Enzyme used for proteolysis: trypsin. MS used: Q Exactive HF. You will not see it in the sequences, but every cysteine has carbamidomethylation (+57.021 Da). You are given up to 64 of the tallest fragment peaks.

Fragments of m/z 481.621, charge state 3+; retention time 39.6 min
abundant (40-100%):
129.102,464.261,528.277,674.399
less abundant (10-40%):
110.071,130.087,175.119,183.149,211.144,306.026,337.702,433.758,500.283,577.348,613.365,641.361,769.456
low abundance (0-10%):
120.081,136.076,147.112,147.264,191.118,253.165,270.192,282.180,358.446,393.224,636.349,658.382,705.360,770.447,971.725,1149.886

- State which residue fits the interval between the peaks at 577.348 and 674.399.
  Gap 97.051: proline (P), residue mass 97.053.

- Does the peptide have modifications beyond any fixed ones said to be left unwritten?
  No.

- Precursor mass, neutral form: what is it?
  Neutral mass: 1441.841 Da; formula: (m/z − 1.00728) × 3.

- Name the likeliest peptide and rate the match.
  #1 LREELKPIAFAR (secure, 99%)

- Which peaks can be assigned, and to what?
  y1 175.12
y3 393.22
y4 464.26
y5 577.35
y6 674.40
y6 2+ 337.70
b2 270.19
b4 528.28
b5 641.36
b6 769.46
b7 2+ 433.76
b2-NH3 253.17
b3-H2O 2+ 191.12
a4 500.28
a5 613.37
internal-PI-CO 183.15
internal-PI 211.14
internal-PIA 282.18
immonium F 120.08